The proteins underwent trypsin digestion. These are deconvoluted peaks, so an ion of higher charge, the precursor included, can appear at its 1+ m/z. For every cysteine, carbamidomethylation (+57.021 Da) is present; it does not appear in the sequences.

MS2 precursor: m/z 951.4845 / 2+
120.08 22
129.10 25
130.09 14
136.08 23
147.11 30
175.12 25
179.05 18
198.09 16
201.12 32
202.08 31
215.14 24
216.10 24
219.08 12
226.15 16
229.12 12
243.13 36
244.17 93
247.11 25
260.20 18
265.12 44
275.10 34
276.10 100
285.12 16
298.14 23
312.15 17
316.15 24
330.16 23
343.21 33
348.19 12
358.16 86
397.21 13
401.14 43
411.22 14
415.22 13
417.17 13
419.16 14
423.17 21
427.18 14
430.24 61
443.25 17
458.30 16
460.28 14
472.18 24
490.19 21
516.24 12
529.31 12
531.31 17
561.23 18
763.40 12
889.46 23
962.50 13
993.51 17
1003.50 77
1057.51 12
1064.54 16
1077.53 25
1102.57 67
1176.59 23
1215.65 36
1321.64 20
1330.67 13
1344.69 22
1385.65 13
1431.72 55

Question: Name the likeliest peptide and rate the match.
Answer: LEDISELVNSCLVSPAR (high, 99%)

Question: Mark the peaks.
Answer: y1 (175.12) | a2 (215.14) | b2 (243.13) | int. DIS-H2O (298.14) | int. DIS (316.15) | a3 (330.16) | y3 (343.21) | b3 (358.16) | y4 (430.24) | int. ISEL (443.25) | y5 (529.31) | y8 (889.46) | y9 (1003.50) | y10 (1102.57) | y11 (1215.65) | y12 (1344.69) | y13 (1431.72)

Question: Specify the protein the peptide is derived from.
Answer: Serine/threonine-protein phosphatase 4 regulatory subunit 3 isoform X1 (LOC118282045, A0A9R0DKW5, Spodoptera frugiperda), residues 142 to 158; number of other genes with the same peptide: 1.

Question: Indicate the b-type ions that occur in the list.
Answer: b2 and b3.